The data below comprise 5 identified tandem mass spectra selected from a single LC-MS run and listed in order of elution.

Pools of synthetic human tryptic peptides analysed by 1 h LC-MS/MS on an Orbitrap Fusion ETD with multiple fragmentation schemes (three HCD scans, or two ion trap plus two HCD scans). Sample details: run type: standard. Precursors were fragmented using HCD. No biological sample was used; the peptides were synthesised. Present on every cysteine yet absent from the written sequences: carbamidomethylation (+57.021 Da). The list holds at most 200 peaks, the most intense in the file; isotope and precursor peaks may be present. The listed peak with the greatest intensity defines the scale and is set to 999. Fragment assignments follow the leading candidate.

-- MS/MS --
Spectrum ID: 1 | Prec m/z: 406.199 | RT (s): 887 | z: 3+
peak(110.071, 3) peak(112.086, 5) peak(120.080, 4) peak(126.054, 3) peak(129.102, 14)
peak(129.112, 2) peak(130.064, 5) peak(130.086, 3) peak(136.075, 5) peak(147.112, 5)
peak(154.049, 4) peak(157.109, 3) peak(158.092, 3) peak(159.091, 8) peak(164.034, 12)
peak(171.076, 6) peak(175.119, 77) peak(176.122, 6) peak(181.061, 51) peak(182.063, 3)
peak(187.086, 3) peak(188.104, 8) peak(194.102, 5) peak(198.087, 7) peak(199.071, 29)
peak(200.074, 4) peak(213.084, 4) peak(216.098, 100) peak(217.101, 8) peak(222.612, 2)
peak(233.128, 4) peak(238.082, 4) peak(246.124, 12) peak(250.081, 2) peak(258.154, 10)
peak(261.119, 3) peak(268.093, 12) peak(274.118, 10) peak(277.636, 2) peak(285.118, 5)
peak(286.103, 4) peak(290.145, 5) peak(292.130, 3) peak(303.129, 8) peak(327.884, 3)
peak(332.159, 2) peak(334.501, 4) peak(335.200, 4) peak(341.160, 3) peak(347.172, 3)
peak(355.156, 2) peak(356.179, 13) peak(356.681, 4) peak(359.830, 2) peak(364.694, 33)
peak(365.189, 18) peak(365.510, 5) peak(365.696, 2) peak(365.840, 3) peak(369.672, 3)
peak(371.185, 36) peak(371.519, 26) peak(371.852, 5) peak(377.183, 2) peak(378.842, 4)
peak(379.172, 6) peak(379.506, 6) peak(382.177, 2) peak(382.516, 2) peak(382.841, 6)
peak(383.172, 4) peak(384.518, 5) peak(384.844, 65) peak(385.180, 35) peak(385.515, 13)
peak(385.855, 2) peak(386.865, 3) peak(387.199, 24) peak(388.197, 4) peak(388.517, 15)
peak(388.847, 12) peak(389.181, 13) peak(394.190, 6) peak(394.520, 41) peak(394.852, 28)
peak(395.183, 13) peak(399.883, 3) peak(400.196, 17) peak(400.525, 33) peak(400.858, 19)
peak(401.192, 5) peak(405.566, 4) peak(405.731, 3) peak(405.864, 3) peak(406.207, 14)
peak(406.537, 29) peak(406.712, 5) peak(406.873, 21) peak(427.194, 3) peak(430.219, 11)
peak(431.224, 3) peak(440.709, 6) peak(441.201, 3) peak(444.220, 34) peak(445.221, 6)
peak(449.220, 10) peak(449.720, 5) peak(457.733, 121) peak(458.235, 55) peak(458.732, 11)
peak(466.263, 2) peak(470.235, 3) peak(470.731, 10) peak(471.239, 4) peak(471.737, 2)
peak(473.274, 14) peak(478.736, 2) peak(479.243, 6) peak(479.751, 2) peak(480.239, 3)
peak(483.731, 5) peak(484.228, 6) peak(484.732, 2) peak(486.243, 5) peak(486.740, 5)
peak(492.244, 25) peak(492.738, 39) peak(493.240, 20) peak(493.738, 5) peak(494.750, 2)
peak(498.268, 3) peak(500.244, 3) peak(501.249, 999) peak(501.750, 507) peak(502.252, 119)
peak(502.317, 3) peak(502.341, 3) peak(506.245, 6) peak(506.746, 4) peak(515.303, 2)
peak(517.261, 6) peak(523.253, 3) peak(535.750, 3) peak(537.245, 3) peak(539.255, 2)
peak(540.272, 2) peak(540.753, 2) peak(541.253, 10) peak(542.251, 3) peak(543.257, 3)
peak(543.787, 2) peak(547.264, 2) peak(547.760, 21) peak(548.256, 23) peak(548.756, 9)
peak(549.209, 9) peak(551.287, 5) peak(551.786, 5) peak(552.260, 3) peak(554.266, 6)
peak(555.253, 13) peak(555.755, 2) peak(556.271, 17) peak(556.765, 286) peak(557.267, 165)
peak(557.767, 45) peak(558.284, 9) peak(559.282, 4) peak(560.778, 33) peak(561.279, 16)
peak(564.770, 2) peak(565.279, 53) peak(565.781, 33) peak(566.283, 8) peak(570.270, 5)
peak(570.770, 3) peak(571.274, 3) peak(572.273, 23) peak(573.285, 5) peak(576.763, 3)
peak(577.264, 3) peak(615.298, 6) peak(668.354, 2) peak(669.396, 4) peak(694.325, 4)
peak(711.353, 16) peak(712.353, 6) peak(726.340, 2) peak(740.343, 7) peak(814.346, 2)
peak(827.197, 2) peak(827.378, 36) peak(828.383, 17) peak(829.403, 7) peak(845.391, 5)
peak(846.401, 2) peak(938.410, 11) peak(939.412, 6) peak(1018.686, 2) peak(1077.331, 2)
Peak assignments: 112.086 imm R-NH3 | 129.112 imm R | 157.109 y1-H2O | 158.092 y1-NH3 | 159.091 imm W | 175.119 y1 | 176.122 y1 M+1 | 188.104 a2 | 194.102 y3 2+ | 198.087 b2-H2O | 199.071 b2-NH3 | 200.074 b2-NH3 M+1 | 216.098 b2 | 217.101 b2 M+1 | 222.612 y4 2+ | 246.124 int(SW-CO) | 274.118 int(SW) | 277.636 y5-H2O 2+ | 285.118 b3-H2O | 286.103 b3-NH3 | 290.145 y2 | 303.129 b3 | 334.501 y8 3+ | 356.179 y6-NH3 2+ | 356.681 y6-NH3 2+ M+1 | 364.694 y6 2+ | 387.199 y3 | 400.196 parent-H2O 3+ | 400.525 parent-NH3 3+ | 400.858 parent-NH3 3+ M+1 | 401.192 parent-NH3 3+ M+2 | 427.194 y4-NH3 | 430.219 int(SWR) | 431.224 int(SWR) M+1 | 444.220 y4 | 445.221 y4 M+1 | 449.220 y7-NH3 2+ | 449.720 y7-NH3 2+ M+1 | 457.733 y7 2+ | 458.235 y7 2+ M+1 | 458.732 y7 2+ M+2 | 492.244 y8-H2O 2+ | 492.738 y8-NH3 2+ | 493.240 y8-NH3 2+ M+1 | 493.738 y8-NH3 2+ M+2 | 501.249 y8 2+ | 501.750 y8 2+ M+1 | 502.252 y8 2+ M+2 | 554.266 y5-H2O | 555.253 y5-NH3 | 556.271 y9-H2O 2+ | 556.765 y9-NH3 2+ | 557.267 y9-NH3 2+ M+1 | 557.767 y9-NH3 2+ M+2 | 565.279 y9 2+ | 565.781 y9 2+ M+1 | 566.283 y9 2+ M+2 | 572.273 y5 | 711.353 y6-NH3 | 712.353 y6-NH3 M+1
First choice: SQSWRQGPDR
Confidence: very strong, 99%
Chemical formula: C50H77N19O17 | Monoisotopic mass: 1215.5745 Da | Backbone bonds with an ion: 9 of 9

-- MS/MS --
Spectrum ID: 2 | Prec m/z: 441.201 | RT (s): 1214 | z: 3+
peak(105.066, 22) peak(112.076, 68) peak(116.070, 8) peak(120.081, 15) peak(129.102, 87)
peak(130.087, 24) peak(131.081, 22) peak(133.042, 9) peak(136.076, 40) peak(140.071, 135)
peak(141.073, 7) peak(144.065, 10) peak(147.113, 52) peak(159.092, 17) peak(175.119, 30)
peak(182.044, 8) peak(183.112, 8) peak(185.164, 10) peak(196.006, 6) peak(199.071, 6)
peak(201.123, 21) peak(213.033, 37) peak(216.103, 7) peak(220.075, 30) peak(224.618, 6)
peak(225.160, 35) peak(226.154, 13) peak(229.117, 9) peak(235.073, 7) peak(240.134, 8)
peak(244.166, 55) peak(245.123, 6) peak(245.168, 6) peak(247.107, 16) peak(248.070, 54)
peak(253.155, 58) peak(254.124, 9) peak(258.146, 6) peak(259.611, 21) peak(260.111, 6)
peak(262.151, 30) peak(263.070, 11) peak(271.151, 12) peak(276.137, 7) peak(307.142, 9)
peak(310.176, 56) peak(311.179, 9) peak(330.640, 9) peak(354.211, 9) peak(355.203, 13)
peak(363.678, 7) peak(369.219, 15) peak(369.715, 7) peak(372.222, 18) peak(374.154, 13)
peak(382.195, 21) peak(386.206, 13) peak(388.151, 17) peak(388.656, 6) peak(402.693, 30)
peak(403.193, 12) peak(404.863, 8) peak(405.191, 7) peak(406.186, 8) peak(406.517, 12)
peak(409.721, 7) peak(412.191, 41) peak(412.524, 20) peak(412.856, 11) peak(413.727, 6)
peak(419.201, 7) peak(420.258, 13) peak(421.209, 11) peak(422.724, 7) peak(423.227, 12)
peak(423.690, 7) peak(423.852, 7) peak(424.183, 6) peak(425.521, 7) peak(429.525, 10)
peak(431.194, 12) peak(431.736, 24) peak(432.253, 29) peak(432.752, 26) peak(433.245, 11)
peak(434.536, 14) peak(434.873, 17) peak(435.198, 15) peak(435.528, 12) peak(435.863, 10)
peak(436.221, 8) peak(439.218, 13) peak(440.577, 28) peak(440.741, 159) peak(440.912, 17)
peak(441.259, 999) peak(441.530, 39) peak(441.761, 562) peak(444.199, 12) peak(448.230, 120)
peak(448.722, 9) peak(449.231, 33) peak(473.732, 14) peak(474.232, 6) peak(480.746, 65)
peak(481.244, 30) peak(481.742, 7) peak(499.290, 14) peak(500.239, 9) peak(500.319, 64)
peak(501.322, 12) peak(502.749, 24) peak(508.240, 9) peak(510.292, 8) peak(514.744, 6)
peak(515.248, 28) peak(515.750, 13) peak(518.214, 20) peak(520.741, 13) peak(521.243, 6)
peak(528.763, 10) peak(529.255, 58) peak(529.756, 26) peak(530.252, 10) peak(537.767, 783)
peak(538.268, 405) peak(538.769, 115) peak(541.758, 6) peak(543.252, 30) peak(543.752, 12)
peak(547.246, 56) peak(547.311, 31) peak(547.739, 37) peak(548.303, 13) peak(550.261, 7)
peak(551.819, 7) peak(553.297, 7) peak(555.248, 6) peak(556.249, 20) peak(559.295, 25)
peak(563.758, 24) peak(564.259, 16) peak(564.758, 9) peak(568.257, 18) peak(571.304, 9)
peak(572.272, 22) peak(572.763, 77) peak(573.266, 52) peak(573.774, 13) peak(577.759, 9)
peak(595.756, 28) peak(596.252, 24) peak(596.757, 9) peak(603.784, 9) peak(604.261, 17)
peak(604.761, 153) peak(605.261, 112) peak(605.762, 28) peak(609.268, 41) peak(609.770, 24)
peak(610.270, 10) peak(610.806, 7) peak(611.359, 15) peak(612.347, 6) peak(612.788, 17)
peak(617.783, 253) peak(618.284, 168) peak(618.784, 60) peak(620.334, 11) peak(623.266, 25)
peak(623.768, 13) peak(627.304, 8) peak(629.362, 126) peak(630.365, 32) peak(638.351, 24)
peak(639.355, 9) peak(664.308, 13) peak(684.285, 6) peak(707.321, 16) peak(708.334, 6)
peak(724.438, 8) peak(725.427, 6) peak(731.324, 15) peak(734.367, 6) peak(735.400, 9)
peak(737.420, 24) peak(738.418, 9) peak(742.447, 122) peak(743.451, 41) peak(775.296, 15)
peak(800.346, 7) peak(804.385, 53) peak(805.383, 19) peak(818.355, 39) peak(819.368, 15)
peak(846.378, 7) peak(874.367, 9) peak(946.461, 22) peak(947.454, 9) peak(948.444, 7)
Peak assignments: 133.042 imm C(cam) | 159.092 imm W | 175.119 y1 | 216.103 y3-NH3 2+ | 220.075 a2 | 224.618 y3 2+ | 245.123 y2-NH3 | 248.070 b2 | 259.611 b4 2+ | 260.111 b4 2+ M+1 | 262.151 y2 | 271.151 int(NR) | 388.151 b6 2+ | 388.656 b6 2+ M+1 | 402.693 y6 2+ | 403.193 y6 2+ M+1 | 412.191 y9 3+ | 412.524 y9 3+ M+1 | 412.856 y9 3+ M+2 | 435.198 parent-H2O 3+ | 435.528 parent-H2O 3+ M+1 | 435.863 parent-H2O 3+ M+2 | 448.230 y3 | 449.231 y3 M+1 | 480.746 y7 2+ | 481.244 y7 2+ M+1 | 481.742 y7 2+ M+2 | 518.214 b4 | 528.763 y8-H2O 2+ | 529.255 y8-NH3 2+ | 529.756 y8-NH3 2+ M+1 | 537.767 y8 2+ | 538.268 y8 2+ M+1 | 538.769 y8 2+ M+2 | 609.268 y9-NH3 2+ | 609.770 y9-NH3 2+ M+1 | 610.270 y9-NH3 2+ M+2 | 617.783 y9 2+ | 618.284 y9 2+ M+1 | 618.784 y9 2+ M+2 | 775.296 b6 | 804.385 y6 | 805.383 y6 M+1 | 874.367 b7
First choice: SCNRPCVWSR
Confidence: very strong, 99%
Chemical formula: C53H84N20O16S2 | Monoisotopic mass: 1320.5816 Da | Backbone bonds with an ion: 8 of 9

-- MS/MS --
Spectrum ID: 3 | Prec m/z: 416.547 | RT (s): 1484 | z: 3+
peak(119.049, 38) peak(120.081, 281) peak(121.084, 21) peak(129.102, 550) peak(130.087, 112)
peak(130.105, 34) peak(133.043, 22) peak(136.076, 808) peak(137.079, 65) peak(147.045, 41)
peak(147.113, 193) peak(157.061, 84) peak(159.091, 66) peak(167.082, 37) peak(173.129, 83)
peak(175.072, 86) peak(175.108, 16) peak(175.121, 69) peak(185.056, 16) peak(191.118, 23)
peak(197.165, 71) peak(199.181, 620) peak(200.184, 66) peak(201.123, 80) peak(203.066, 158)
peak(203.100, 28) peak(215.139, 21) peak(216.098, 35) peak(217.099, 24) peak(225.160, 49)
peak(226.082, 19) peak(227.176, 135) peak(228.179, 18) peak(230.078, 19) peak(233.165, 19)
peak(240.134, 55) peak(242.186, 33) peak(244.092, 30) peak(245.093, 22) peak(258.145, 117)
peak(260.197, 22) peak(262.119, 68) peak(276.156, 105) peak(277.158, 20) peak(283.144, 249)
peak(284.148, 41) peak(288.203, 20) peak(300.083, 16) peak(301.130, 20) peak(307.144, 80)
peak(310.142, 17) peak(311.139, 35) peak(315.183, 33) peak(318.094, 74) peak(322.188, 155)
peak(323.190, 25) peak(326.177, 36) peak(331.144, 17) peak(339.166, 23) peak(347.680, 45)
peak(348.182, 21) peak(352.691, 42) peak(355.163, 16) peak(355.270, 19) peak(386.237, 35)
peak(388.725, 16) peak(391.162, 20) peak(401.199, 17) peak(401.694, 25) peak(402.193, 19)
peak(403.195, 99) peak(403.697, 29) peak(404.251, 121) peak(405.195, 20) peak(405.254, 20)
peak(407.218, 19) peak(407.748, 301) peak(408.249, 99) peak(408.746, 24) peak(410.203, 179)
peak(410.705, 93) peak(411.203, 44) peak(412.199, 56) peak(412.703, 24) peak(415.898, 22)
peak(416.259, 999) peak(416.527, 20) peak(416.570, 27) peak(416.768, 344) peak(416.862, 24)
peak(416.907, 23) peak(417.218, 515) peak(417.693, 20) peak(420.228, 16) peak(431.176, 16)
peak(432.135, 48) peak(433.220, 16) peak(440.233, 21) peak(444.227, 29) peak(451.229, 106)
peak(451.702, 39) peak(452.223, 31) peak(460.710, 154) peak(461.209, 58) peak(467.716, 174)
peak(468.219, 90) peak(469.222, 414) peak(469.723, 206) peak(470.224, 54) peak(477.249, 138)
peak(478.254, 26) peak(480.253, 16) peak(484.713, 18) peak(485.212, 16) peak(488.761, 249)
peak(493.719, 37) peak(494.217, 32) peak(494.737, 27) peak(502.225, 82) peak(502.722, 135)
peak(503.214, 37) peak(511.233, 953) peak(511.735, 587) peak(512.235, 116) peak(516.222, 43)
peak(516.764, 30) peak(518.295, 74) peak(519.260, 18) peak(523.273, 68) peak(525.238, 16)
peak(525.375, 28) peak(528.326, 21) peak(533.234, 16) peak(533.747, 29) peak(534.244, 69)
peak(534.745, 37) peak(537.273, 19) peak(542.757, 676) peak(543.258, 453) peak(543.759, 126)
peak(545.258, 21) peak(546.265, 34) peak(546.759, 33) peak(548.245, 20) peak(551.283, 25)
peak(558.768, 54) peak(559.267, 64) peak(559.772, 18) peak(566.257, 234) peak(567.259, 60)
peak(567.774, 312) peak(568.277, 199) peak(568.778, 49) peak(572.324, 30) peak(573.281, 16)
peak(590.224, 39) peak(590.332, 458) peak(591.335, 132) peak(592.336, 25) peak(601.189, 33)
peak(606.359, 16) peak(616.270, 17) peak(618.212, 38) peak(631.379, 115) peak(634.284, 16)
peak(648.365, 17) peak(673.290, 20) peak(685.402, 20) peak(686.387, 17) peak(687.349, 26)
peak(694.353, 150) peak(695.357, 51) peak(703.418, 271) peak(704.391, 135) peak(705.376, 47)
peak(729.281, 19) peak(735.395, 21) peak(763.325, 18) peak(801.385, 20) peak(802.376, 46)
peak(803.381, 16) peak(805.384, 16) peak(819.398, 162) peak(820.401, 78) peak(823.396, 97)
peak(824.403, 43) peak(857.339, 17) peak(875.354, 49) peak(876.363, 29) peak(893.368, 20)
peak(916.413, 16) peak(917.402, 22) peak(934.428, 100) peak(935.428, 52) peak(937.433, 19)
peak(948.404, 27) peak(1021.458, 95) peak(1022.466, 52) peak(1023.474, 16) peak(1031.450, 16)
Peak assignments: 129.102 y1-H2O | 130.087 y1-NH3 | 130.105 y1-H2O M+1 | 147.113 y1 | 159.091 imm W | 173.129 int(LS-CO) | 175.072 int(SD-CO) | 185.056 int(SD-H2O) | 199.181 a2 | 200.184 a2 M+1 | 201.123 int(LS) | 203.066 int(SD) | 227.176 b2 | 228.179 b2 M+1 | 230.078 int(DN) | 258.145 y2-H2O | 276.156 y2 | 277.158 y2 M+1 | 300.083 int(SDD-H2O) | 301.130 int(NW) | 315.183 int(WK) | 318.094 int(SDD) | 352.691 y5 2+ | 386.237 y3-H2O | 401.199 y6-H2O 2+ | 401.694 y6-NH3 2+ | 402.193 y6-NH3 2+ M+1 | 404.251 y3 | 405.254 y3 M+1 | 410.203 y6 2+ | 410.705 y6 2+ M+1 | 411.203 y6 2+ M+2 | 431.176 int(LSDD) | 432.135 int(SDDN) | 444.227 int(WKE) | 467.716 y7 2+ | 468.219 y7 2+ M+1 | 502.225 y8-H2O 2+ | 502.722 y8-NH3 2+ | 511.233 y8 2+ | 511.735 y8 2+ M+1 | 512.235 y8 2+ M+2 | 542.757 b9-NH3 2+ | 543.258 b9-NH3 2+ M+1 | 543.759 b9-NH3 2+ M+2 | 558.768 y9-H2O 2+ | 559.267 y9-NH3 2+ | 559.772 y9-NH3 2+ M+1 | 567.774 y9 2+ | 568.277 y9 2+ M+1 | 568.778 y9 2+ M+2 | 572.324 y4-H2O | 590.332 y4 | 591.335 y4 M+1 | 592.336 y4 M+2 | 687.349 y5-NH3 | 801.385 y6-H2O | 802.376 y6-NH3 | 803.381 y6-NH3 M+1 | 819.398 y6 | 820.401 y6 M+1 | 916.413 y7-H2O | 917.402 y7-NH3 | 934.428 y7 | 935.428 y7 M+1 | 1021.458 y8 | 1022.466 y8 M+1 | 1023.474 y8 M+2
First choice: LLSDDNWKEK
Confidence: very strong, 99%
Chemical formula: C55H86N14O19 | Monoisotopic mass: 1246.6194 Da | Backbone bonds with an ion: 9 of 9

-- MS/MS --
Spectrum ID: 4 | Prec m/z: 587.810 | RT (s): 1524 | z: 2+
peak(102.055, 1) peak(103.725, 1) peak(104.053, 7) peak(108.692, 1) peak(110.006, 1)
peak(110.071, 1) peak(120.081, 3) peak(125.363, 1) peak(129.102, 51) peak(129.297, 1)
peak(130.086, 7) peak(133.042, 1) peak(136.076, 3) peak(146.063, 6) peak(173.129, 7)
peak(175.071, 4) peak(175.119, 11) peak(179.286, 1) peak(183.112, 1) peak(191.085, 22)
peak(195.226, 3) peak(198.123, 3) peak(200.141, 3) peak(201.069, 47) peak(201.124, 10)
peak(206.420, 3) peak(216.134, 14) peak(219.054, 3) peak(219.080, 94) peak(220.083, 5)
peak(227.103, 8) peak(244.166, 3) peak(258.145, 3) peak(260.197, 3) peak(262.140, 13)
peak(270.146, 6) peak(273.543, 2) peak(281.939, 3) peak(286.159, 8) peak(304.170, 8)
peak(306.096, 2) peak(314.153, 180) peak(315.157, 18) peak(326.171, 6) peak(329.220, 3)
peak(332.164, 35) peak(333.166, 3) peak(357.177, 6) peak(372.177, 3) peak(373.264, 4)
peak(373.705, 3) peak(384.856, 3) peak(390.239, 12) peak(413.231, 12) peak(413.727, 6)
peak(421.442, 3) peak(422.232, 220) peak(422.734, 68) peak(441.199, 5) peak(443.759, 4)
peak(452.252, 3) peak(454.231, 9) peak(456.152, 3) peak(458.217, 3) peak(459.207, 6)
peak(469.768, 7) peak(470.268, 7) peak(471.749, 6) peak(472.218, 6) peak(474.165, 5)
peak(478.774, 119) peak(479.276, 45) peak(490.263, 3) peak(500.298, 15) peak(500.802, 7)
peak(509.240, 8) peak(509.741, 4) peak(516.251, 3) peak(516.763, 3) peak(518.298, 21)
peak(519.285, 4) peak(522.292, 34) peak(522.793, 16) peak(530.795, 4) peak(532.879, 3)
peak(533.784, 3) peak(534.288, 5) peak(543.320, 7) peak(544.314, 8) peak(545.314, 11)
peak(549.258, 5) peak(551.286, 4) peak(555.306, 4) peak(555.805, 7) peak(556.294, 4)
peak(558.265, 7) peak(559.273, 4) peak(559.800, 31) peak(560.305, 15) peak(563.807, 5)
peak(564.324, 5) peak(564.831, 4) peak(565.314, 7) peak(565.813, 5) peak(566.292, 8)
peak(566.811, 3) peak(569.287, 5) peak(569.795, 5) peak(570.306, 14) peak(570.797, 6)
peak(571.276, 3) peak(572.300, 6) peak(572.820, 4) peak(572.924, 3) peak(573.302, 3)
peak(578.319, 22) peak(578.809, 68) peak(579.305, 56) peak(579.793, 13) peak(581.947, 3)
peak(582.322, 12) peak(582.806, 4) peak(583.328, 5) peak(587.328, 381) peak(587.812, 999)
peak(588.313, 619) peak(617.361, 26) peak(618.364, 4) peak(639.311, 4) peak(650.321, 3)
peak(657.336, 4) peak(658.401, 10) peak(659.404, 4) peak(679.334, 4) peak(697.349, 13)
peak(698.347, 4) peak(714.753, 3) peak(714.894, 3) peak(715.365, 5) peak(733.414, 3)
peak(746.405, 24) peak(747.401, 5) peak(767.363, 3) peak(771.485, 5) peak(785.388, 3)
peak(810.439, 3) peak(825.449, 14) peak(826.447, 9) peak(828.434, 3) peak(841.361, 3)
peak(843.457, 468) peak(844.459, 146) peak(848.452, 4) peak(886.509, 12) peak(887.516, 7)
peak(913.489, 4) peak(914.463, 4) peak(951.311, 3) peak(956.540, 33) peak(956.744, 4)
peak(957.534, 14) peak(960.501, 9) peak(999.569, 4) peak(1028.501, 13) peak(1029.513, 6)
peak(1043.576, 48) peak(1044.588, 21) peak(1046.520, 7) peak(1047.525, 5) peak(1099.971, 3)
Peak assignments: 102.055 imm E | 104.053 imm M | 129.102 y1-H2O | 130.086 y1-NH3 | 173.129 int(SL-CO) | 183.112 int(SL-H2O) | 191.085 a2 | 201.069 b2-H2O | 201.124 int(SL) | 219.080 b2 | 220.083 b2 M+1 | 227.103 int(PE) | 262.140 y2 | 304.170 a3 | 314.153 b3-H2O | 315.157 b3-H2O M+1 | 326.171 int(PEV) | 332.164 b3 | 333.166 b3 M+1 | 357.177 int(EVQ) | 373.705 y6 2+ | 390.239 y3 | 413.231 y7-H2O 2+ | 422.232 y7 2+ | 422.734 y7 2+ M+1 | 454.231 int(PEVQ) | 469.768 y8-H2O 2+ | 470.268 y8-H2O 2+ M+1 | 478.774 y8 2+ | 479.276 y8 2+ M+1 | 518.298 y4 | 522.292 y9 2+ | 522.793 y9 2+ M+1 | 558.265 b5 | 559.273 b5 M+1 | 578.809 parent-H2O 2+ | 579.305 parent-H2O 2+ M+1 | 582.322 int(PEVQK) | 583.328 int(PEVQK) M+1 | 587.812 parent 2+ | 588.313 parent 2+ M+1 | 617.361 y5 | 618.364 y5 M+1 | 639.311 b6-H2O | 697.349 int(PEVQKD) | 698.347 int(PEVQKD) M+1 | 746.405 y6 | 785.388 b7 | 825.449 y7-H2O | 826.447 y7-H2O M+1 | 843.457 y7 | 844.459 y7 M+1 | 913.489 b8 | 956.540 y8 | 1028.501 b9 | 1029.513 b9 M+1 | 1043.576 y9 | 1044.588 y9 M+1
First choice: MSLPEVQKDK
Confidence: very strong, 99%
Chemical formula: C50H87N13O17S | Monoisotopic mass: 1173.6064 Da | Backbone bonds with an ion: 9 of 9

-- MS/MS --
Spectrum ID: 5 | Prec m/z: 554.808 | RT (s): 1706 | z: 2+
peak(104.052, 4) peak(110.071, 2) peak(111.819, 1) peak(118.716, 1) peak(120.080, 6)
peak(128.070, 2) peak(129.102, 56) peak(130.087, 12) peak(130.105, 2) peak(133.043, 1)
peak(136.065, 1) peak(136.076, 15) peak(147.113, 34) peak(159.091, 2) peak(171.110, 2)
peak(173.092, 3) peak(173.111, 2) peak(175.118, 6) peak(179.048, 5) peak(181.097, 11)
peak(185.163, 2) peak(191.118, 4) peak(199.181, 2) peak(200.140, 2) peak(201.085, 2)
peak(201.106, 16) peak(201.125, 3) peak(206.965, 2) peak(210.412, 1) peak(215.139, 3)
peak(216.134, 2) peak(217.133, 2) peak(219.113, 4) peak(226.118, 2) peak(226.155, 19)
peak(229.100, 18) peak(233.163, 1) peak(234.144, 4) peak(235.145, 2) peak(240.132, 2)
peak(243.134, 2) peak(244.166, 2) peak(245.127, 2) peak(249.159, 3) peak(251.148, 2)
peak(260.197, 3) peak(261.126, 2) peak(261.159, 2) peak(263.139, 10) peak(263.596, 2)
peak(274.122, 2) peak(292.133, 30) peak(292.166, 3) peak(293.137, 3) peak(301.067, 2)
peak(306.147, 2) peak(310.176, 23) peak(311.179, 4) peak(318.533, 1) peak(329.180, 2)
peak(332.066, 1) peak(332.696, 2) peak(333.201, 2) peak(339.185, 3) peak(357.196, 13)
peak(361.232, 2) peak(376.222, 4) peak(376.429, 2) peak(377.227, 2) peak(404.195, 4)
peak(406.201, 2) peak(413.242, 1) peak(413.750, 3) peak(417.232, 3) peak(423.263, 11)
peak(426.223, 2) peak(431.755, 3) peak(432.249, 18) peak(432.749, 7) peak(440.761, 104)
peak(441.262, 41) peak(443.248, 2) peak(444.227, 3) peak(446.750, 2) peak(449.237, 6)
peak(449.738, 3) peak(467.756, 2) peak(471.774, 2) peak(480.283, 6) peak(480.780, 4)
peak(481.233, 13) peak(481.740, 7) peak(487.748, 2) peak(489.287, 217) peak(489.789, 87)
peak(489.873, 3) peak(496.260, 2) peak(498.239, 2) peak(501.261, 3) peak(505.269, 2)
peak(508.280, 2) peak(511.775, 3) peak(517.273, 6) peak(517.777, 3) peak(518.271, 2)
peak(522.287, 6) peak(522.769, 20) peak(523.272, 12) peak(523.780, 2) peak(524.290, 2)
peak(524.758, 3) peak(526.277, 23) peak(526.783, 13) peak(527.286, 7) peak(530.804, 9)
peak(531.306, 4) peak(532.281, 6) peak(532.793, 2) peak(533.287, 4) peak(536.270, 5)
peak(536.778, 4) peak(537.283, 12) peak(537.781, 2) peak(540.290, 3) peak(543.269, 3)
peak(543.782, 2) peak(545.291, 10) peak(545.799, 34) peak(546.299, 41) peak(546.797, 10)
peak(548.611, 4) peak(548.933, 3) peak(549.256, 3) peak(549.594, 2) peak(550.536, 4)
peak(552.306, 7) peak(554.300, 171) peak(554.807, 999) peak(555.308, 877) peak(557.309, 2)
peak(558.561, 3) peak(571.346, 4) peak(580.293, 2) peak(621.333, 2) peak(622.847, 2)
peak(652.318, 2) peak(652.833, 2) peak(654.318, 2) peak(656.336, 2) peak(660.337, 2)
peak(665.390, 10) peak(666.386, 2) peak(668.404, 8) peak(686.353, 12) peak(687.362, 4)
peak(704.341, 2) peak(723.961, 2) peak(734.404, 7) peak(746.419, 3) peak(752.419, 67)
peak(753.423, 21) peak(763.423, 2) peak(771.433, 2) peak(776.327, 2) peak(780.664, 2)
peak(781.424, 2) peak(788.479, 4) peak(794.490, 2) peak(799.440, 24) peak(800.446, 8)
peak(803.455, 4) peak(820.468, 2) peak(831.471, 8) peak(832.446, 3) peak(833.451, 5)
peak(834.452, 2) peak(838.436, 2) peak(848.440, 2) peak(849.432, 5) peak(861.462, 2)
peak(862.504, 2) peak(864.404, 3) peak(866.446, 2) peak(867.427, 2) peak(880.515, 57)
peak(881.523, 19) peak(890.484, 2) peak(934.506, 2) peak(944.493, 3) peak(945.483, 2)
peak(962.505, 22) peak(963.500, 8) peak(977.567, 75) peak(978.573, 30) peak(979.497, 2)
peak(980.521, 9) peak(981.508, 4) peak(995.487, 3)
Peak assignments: 104.052 imm M | 129.102 y1-H2O | 130.087 y1-NH3 | 130.105 y1-H2O M+1 | 136.076 imm Y | 147.113 y1 | 201.106 a2 | 201.125 int(SL) | 215.139 int(LE-CO) | 216.134 int(KS) | 226.155 int(PK) | 229.100 b2 | 243.134 int(LE) | 292.166 y2-H2O | 310.176 y2 | 311.179 y2 M+1 | 333.201 y5 2+ | 339.185 b3-H2O | 357.196 b3 | 406.201 int(EIY) | 423.263 y3 | 431.755 y7-H2O 2+ | 432.249 y7-NH3 2+ | 432.749 y7-NH3 2+ M+1 | 440.761 y7 2+ | 441.262 y7 2+ M+1 | 443.248 int(SLEI) | 444.227 b4 | 480.283 y8-H2O 2+ | 480.780 y8-H2O 2+ M+1 | 489.287 y8 2+ | 489.789 y8 2+ M+1 | 540.290 b5-NH3 | 545.799 parent-H2O 2+ | 546.299 parent-NH3 2+ | 546.797 parent-NH3 2+ M+1 | 552.306 y4 | 554.807 parent 2+ | 555.308 parent 2+ M+1 | 557.309 b5 | 665.390 y5 | 686.353 b6 | 687.362 b6 M+1 | 734.404 y6-H2O | 752.419 y6 | 753.423 y6 M+1 | 781.424 b7-H2O | 799.440 b7 | 800.446 b7 M+1 | 862.504 y7-H2O | 880.515 y7 | 881.523 y7 M+1 | 934.506 a8 | 944.493 b8-H2O | 945.483 b8-NH3 | 962.505 b8 | 963.500 b8 M+1 | 977.567 y8 | 978.573 y8 M+1
First choice: MPKSLEIYK
Confidence: very strong, 99%
Chemical formula: C51H85N11O14S | Monoisotopic mass: 1107.5998 Da | Backbone bonds with an ion: 8 of 8